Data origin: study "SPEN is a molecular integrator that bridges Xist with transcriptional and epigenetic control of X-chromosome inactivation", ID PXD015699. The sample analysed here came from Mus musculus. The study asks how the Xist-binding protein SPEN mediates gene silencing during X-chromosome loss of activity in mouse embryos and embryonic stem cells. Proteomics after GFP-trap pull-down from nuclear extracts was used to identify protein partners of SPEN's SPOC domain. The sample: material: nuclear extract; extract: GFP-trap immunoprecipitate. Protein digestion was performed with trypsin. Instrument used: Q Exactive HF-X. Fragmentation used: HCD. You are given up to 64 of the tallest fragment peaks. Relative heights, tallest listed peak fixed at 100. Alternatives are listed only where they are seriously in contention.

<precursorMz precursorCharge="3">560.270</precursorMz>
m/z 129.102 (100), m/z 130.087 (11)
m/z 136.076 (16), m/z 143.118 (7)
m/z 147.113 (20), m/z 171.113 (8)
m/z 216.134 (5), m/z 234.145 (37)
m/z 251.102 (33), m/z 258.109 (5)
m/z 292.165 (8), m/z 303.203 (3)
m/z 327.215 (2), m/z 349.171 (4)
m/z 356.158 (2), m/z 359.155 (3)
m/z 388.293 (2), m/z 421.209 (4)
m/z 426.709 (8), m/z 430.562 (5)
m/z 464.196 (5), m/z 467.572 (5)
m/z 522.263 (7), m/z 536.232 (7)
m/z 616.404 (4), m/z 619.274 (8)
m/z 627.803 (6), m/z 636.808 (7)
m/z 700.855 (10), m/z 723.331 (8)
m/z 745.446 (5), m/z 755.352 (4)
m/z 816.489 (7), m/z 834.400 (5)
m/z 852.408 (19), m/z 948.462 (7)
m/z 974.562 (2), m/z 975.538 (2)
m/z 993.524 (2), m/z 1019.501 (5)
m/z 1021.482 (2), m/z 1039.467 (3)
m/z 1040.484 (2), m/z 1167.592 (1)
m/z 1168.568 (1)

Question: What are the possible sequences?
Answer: DYKEYKPYKDDSK
Match confidence: 99%
Also possible: none

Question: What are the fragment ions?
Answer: 129.102 -> y1-H2O, 130.087 -> y1-NH3, 136.076 -> Y immonium, 147.113 -> y1, 216.134 -> y2-H2O, 234.145 -> y2, 251.102 -> a2, 292.165 -> int YK, 349.171 -> y3, 359.155 -> int KDD, 421.209 -> int YKE, 426.709 -> y7 2+, 464.196 -> y4, 467.572 -> y11 3+, 536.232 -> b4, 619.274 -> int PYKDD, 627.803 -> y10-H2O 2+, 636.808 -> y10 2+, 700.855 -> y11 2+, 723.331 -> b11 2+, 755.352 -> y6, 834.400 -> y7-H2O, 852.408 -> y7